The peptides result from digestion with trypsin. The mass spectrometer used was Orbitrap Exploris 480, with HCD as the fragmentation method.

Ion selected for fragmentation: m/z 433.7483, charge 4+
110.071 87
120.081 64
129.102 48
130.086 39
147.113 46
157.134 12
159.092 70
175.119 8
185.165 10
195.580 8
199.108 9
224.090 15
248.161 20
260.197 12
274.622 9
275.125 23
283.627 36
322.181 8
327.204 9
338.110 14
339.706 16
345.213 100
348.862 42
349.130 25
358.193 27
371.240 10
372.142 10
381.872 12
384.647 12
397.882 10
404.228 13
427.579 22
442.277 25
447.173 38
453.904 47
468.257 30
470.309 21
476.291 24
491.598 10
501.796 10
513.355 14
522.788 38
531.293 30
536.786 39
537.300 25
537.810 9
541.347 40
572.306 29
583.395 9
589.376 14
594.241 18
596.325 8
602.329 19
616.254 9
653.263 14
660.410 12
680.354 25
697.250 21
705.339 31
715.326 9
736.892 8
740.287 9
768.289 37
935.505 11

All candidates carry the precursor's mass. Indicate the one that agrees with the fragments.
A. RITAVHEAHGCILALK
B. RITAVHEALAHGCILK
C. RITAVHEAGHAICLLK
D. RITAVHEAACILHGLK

C

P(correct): 99%
Assigned peaks:
immonium H	110.071
y1-H2O	129.102
y1-NH3	130.086
y1	147.113
y2	260.197
b6 2+	339.706
b10 3+	358.193
b3	371.240
b11 3+	381.872
y11 3+	397.882
b7 2+	404.228
b4	442.277
b13 3+	453.904
b9 2+	468.257
y4	476.291
b14 3+	491.598
b10 2+	536.786
b5	541.347
b11 2+	572.306
y5	589.376
y11 2+	596.325
y6	660.410
b13 2+	680.354
b14 2+	736.892
b9	935.505
Apparently also in the isolation window: HHDGFCAWPTK (3+, m/z 433.53): y2 248.161, b2 275.125, y3 345.213, b4 447.173, y4 531.293, b5 594.241, y5 602.329, b6 697.250, y6 705.339, b7 768.289